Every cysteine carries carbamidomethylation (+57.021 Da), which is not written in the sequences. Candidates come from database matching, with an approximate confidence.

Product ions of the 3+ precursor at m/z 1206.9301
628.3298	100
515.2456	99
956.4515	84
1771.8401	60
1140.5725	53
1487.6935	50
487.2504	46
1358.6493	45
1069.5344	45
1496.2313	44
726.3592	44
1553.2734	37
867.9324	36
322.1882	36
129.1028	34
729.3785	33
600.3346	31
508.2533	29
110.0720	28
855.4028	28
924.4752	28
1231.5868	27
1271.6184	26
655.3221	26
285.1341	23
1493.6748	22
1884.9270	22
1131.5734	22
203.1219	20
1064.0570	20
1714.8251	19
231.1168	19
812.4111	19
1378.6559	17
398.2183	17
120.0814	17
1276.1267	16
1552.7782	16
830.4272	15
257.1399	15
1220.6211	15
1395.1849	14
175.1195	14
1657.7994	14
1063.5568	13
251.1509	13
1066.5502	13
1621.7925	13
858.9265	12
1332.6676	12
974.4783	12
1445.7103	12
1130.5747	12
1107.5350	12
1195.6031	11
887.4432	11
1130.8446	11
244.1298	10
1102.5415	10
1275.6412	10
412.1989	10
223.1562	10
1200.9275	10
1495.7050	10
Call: MVFHITTGSQEFDKLLGGGIESMAITEAFGEFR [0.99]
Chemical formula: C162H248N40O50S2; Theoretical neutral mass: 3617.7534 Da; Precursor error: +4.2 ppm; Backbone bonds with an ion: 27 of 32; Protein match: Meiotic recombination protein DMC1/LIM15 homolog (DMC1, Q14565); Location: 97-129; Species: Homo sapiens; Order not shown by the fragments: M1-V2, F3-H4, K14-L15, G19-I20, G30-E31
What each peak is: imm. H 110.0720; imm. F 120.0814; y1+ 175.1195; a2+ 203.1219; int. HI-CO 223.1562; b2+ 231.1168; int. DK 244.1298; int. HI 251.1509; int. FH-CO 257.1399; int. FH 285.1341; y2+ 322.1882; int. FHI 398.2183; a4+ 487.2504; y4+ 508.2533; b4+ 515.2456; a5+ 600.3346; b5+ 628.3298; y5+ 655.3221; y6+ 726.3592; b6+ 729.3785; b7-H2O+ 812.4111; b7+ 830.4272; y7+ 855.4028; b15-H2O++ 858.9265; b15++ 867.9324; b8+ 887.4432; b16++ 924.4752; y8+ 956.4515; b9+ 974.4783; y20++ 1063.5568; y20++ isotope 1064.0570; b20++ 1066.5502; y9+ 1069.5344; b10+ 1102.5415; y10+ 1140.5725; p-H2O+++ 1200.9275; b11+ 1231.5868; y11+ 1271.6184; y12+ 1358.6493; b12+ 1378.6559; y26++ 1395.1849; y27++ 1445.7103; y13+ 1487.6935; b13+ 1493.6748; y28++ 1496.2313; y29++ 1552.7782; y29++ isotope 1553.2734; y15+ 1657.7994; y16+ 1714.8251; y17+ 1771.8401; y18+ 1884.9270

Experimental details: Sample species: Homo sapiens. Enzyme used for proteolysis: trypsin. Fragmentation method: HCD.